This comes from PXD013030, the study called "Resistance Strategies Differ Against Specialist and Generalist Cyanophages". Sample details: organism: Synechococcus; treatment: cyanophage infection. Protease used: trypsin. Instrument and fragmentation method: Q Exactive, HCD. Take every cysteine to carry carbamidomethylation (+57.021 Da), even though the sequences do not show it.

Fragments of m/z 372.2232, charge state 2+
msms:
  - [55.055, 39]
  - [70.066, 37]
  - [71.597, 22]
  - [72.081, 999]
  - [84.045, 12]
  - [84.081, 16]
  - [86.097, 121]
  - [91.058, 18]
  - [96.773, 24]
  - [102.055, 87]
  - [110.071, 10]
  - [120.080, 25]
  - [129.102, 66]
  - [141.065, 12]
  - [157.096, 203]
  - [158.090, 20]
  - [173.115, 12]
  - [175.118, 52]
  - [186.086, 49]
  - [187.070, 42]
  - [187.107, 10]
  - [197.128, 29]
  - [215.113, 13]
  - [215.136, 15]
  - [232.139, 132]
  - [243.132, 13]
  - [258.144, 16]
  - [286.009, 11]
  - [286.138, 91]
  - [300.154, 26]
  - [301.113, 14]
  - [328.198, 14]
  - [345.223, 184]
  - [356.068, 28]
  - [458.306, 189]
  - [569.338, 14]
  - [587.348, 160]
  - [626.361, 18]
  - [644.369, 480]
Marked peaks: 175.118 is y_1 +R; 232.139 is y_2 +G; 345.223 is y_3 +L; 458.306 is y_4 +I; 587.348 is y_5 +E; 644.369 is y_6 +G; 157.096 is b_2 +VG; 286.138 is b_3 +E; 158.090 is y_1-NH3; 215.113 is y_2-NH3; 328.198 is y_3-NH3; 626.361 is y_6-H2O; 129.102 is a_2; 258.144 is a_3; 187.070 is int(GE); 215.136 is int(EI-CO); 243.132 is int(EI); 300.154 is int(GEI); 72.081 is Imm-V; 84.045 is Imm-E-H2O; 86.097 is Imm-L/I; 102.055 is Imm-E
Likeliest peptide: VGEILGR
Conf.: 0.99
Explained intensity: 89%
Cleavages seen: 6 of 6
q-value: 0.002
Order not shown by the fragments: none